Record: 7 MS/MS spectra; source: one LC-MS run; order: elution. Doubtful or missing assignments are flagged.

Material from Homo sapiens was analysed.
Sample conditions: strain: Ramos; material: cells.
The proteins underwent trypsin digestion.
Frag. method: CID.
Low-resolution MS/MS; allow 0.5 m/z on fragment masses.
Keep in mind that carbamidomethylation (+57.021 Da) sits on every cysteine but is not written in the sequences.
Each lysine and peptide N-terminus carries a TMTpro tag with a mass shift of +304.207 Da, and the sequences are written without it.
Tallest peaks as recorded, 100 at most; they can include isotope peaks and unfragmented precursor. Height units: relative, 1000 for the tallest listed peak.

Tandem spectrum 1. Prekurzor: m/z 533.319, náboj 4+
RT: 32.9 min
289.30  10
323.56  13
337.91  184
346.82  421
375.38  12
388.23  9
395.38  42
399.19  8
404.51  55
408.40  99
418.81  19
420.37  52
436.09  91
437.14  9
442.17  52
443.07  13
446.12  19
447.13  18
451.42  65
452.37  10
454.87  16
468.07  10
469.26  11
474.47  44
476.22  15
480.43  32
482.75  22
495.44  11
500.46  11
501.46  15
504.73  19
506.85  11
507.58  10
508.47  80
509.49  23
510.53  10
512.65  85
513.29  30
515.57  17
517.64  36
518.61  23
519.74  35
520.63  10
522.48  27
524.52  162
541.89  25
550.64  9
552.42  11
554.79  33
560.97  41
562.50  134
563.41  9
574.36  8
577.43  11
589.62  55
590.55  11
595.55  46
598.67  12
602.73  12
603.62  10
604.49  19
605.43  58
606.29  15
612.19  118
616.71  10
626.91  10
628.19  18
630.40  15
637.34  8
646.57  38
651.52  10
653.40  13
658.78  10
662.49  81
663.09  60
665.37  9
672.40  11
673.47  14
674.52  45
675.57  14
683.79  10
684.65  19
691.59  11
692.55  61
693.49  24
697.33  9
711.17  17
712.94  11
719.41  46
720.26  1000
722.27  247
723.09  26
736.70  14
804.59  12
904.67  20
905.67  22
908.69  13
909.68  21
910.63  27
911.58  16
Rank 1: no peptide assigned

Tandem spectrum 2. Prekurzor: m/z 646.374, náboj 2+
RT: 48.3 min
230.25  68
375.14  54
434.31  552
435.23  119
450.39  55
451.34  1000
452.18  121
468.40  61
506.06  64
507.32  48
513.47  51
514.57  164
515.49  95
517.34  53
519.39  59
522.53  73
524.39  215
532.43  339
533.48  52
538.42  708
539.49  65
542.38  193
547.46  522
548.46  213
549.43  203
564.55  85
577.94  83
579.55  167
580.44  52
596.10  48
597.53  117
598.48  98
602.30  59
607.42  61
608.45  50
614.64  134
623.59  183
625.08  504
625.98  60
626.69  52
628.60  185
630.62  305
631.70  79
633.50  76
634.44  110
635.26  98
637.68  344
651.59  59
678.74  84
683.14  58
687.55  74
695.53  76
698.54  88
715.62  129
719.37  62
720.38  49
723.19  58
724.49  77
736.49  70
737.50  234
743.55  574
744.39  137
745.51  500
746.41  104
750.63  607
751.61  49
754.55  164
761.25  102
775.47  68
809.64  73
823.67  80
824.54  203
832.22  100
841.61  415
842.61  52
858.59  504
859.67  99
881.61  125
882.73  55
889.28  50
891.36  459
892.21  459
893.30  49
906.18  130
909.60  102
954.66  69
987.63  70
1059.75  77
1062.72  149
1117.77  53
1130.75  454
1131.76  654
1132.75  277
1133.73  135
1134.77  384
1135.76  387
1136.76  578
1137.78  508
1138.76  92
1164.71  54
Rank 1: ELPVPNYR
Certainty: 75%
Also possible: none in contention
Ions assigned:
434.31  b(1)
435.23  b(1) iso1
519.39  a(2)
547.46  b(2)
548.46  b(2) iso1
637.68  prec-H2O²⁺
743.55  b(4)
744.39  b(4) iso1
745.51  y(6)
746.41  y(6) iso1
858.59  y(7)
859.67  y(7) iso1
954.66  b(6)
1117.77  b(7)

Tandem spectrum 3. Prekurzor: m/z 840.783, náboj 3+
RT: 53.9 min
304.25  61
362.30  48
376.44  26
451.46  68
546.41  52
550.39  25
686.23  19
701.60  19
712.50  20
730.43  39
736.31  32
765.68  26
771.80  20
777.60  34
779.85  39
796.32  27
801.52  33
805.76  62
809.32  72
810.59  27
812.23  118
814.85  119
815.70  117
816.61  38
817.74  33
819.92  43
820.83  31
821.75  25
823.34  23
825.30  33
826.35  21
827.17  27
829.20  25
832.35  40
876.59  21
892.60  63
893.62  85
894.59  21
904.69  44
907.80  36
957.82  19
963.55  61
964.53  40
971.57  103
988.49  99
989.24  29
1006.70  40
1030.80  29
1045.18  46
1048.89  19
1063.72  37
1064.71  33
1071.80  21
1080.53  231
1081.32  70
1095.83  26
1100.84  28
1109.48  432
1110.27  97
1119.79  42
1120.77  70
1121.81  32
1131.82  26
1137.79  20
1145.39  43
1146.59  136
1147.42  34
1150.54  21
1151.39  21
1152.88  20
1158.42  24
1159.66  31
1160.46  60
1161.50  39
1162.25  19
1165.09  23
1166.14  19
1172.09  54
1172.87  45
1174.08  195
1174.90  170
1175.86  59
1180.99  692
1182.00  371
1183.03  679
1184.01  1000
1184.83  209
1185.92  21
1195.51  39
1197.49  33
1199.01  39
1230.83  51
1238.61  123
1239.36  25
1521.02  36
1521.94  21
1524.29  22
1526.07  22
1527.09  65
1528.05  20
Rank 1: unidentified

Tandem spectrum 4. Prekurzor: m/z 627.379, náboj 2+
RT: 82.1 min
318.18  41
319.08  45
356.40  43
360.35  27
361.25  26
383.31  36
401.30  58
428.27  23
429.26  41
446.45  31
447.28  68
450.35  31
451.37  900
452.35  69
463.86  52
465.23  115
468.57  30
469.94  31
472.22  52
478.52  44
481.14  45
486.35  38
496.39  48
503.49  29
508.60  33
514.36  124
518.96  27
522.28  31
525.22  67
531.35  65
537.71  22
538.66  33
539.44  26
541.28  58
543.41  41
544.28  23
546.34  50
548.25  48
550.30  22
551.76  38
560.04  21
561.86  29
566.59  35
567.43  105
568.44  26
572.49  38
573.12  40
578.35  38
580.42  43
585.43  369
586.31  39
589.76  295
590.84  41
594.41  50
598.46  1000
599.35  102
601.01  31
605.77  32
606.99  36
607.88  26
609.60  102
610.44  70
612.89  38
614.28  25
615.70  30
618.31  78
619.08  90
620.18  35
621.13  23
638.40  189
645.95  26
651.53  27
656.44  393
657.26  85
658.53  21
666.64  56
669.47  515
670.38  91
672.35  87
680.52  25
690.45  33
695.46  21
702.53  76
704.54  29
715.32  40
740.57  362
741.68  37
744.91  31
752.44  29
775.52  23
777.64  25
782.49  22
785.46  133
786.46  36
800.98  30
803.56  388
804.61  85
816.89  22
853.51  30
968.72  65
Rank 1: unknown

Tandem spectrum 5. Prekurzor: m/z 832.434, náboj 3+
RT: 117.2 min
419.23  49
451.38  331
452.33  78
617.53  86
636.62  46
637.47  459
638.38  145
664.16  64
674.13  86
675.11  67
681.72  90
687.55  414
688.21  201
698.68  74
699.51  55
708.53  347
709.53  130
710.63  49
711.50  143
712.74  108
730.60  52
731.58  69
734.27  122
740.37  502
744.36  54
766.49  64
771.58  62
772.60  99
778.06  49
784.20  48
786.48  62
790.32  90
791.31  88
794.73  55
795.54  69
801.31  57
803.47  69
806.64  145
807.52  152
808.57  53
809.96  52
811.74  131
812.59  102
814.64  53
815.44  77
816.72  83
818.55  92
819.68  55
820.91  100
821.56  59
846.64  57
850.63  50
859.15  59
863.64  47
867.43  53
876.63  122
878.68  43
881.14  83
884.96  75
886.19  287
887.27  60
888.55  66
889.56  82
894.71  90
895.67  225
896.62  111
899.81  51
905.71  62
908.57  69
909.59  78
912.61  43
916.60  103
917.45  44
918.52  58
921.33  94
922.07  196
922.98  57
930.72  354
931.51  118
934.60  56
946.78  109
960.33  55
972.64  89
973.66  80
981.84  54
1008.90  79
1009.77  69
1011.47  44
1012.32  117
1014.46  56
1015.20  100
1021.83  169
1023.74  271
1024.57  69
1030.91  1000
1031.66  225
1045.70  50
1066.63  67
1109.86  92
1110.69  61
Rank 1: no confident match

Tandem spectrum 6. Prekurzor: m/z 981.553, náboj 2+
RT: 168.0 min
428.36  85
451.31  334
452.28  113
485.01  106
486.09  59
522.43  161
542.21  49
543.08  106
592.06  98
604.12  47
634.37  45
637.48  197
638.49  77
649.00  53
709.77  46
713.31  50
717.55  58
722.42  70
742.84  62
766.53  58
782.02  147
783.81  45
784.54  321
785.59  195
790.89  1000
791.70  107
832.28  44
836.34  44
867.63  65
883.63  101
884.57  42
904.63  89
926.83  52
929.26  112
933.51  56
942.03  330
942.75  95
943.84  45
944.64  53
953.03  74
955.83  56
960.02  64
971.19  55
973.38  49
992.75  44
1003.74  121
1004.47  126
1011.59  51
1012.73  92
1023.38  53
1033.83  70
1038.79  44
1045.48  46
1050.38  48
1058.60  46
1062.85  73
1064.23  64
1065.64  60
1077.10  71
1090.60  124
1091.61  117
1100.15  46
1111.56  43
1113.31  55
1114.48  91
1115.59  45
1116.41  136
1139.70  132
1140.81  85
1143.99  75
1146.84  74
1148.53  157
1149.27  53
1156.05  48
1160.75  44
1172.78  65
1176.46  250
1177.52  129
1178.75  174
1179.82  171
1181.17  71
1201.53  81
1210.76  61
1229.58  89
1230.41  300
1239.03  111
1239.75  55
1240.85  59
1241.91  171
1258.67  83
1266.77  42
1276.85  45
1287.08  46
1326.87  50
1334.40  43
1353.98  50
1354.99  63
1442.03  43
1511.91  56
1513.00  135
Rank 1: no peptide assigned

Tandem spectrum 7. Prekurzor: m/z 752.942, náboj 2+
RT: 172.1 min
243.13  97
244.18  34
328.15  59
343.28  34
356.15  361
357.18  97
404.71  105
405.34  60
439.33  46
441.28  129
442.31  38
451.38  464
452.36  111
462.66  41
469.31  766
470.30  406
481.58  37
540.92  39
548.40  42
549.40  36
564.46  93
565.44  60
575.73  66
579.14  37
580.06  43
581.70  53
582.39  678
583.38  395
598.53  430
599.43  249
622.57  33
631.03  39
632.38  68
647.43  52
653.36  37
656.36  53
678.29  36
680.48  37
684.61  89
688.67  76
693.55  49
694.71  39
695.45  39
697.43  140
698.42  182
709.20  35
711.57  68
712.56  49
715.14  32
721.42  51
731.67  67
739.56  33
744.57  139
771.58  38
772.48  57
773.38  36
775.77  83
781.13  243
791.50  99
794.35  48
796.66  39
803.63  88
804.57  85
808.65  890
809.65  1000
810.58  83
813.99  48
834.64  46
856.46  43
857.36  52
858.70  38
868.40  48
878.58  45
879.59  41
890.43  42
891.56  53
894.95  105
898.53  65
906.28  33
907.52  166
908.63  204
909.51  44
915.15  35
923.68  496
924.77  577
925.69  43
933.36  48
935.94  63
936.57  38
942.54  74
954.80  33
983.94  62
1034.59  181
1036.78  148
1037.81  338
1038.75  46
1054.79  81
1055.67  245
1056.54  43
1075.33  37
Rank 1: M[Oxidation]QDLVFK
Certainty: 80%
Also possible: M[Oxidation]DQLVFK, probability 5%
Ions assigned, taking the likeliest candidate:
451.38  y(1)
598.53  y(2)
678.29  b(3)-NH3
680.48  y(3)-NH3
695.45  b(3)
697.43  y(3)
791.50  b(4)-NH3
808.65  b(4)
907.52  b(5)
908.63  y(5)-NH3
909.51  y(5)-NH3 iso1
1036.78  b(6)-H2O or y(6)-NH3
1054.79  b(6)